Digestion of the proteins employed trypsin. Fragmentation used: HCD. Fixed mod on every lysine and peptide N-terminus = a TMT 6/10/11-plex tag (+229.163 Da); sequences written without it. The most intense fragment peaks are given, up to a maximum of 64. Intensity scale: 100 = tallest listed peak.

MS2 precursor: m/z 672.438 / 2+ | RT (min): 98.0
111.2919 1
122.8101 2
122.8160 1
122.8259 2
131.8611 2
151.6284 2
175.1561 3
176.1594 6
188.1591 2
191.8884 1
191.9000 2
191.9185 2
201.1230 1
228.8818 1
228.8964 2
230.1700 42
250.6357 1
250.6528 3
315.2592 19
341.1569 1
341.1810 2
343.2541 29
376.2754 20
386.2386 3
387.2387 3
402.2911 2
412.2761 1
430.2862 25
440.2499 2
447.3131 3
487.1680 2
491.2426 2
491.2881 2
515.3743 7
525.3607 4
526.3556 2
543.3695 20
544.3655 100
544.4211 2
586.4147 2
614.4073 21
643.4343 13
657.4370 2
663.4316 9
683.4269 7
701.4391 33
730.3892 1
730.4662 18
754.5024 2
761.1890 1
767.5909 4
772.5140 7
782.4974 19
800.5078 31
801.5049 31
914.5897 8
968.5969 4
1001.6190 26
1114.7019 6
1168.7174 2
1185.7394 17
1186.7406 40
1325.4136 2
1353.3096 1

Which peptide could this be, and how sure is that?
ISIASVPAK (prob. 99%)

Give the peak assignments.
m/z 201.1230: internal-SI
m/z 230.1700: intact tag
m/z 315.2592: a1
m/z 343.2541: b1
m/z 376.2754: y1
m/z 402.2911: a2
m/z 412.2761: b2-H2O
m/z 430.2862: b2
m/z 447.3131: y2
m/z 515.3743: a3
m/z 525.3607: b3-H2O
m/z 526.3556: y3-H2O
m/z 543.3695: b3
m/z 544.3655: y3
m/z 586.4147: a4
m/z 614.4073: b4
m/z 643.4343: y4
m/z 663.4316: precursor-H2O²⁺
m/z 683.4269: b5-H2O
m/z 701.4391: b5
m/z 730.4662: y5
m/z 772.5140: a6
m/z 782.4974: b6-H2O
m/z 800.5078: b6
m/z 801.5049: y6
m/z 914.5897: y7
m/z 968.5969: b8
m/z 1001.6190: y8

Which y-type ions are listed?
y1, y2, y3, y4, y5, y6, y7 and y8.